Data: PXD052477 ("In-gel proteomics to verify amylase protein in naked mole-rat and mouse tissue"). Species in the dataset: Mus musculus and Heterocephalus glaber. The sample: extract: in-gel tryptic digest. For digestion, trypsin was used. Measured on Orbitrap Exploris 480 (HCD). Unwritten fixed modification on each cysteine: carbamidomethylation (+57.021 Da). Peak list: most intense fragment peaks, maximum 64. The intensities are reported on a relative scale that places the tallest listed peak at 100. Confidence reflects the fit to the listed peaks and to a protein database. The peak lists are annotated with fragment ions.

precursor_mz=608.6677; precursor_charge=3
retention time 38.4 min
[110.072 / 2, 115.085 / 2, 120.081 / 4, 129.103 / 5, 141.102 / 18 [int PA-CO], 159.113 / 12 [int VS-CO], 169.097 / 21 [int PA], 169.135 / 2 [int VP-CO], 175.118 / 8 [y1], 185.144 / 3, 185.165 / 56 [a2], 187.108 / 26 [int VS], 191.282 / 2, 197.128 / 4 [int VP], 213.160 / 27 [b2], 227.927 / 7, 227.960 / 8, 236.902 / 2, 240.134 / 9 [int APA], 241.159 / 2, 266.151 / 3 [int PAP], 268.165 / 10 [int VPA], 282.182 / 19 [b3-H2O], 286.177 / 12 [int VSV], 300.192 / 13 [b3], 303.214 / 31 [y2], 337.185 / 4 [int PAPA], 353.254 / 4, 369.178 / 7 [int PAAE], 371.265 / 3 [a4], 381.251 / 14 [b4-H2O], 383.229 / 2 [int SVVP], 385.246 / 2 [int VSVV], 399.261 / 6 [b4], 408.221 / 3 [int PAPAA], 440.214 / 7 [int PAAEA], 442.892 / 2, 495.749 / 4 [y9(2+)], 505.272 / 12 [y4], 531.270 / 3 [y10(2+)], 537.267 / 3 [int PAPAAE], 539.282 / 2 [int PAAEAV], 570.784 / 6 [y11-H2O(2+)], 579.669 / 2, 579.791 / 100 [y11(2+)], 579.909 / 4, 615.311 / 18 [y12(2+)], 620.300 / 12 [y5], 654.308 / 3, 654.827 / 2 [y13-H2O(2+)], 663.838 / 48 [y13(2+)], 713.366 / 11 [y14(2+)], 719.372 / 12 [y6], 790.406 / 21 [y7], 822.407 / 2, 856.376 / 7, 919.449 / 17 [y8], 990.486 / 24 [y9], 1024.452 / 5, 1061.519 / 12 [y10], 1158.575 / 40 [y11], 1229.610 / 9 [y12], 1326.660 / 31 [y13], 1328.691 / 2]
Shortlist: {"LVSVVPAPAAEAVDSDKR": 0.99}
Formula: C79H134N22O27; Error: +1.3 ppm; Explained intensity: 91%; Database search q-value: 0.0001